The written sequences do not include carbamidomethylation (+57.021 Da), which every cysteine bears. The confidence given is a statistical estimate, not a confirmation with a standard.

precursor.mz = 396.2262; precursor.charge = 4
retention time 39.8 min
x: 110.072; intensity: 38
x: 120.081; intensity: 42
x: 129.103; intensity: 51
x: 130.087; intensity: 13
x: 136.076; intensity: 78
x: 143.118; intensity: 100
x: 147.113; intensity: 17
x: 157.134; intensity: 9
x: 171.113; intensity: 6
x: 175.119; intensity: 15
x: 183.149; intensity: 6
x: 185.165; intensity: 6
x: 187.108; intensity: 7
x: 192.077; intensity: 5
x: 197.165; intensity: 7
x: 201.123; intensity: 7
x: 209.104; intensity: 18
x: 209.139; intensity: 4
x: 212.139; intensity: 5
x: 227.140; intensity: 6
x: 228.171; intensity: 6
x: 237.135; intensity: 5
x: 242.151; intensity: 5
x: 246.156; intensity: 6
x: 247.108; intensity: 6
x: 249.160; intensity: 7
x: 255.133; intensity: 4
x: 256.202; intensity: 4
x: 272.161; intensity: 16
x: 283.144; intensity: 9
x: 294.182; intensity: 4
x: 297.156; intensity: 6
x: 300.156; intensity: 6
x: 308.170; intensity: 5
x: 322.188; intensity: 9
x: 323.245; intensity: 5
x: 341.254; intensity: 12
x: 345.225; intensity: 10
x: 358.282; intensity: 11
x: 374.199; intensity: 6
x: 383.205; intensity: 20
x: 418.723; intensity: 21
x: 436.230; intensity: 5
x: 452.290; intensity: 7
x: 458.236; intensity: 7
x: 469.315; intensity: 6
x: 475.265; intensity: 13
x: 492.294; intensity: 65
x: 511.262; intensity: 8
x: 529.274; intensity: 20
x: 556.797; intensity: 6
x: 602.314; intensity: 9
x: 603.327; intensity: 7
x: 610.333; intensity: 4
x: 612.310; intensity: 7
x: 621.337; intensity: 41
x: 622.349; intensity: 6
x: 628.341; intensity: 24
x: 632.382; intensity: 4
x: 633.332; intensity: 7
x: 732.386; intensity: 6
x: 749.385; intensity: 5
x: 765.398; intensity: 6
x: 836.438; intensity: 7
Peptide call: KVIQYLAHVASSHK picked at isotope +1, very likely, 90%
Modified residues: none
Elemental formula: C72H117N21O19
Theoretical neutral mass: 1579.8835 Da
Matched intensity: 45%
Protein: Myosin-10 (MYH10, P35580)
Species: Homo sapiens
Precursor neutral mass: 1580.876 Da (M+1 peak)
Stretches of unproven order: K1-V2, S11-H13
Annotation: immonium Y = 136.076; y1-H2O = 129.103; immonium H = 110.072; y6 = 628.341; y8 2+ = 418.723; y7 2+ = 383.205; y5 = 529.274; y1 = 147.113; y9 2+ = 475.265; y1-NH3 = 130.087; b3 = 341.254; int(LAH) = 322.188; y5-H2O = 511.262; y11-NH3 2+ = 612.310; b4-NH3 = 452.290; y8 = 836.438; y4 = 458.236; y10 2+ = 556.797; y7 = 765.398; b2 = 228.171; y7-H2O 2+ = 374.199; b4 = 469.315; int(AHV) = 308.170; b3-H2O = 323.245; b5 = 632.382; y6-H2O = 610.333

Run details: Organism(s): Homo sapiens. Recorded for this sample: material: lung tissue; clinical group: lung adenocarcinoma tumor; method: nanoLC-MS/MS, Q Exactive Plus, data-dependent, label-free. The protease used was trypsin. Dissociation method: HCD.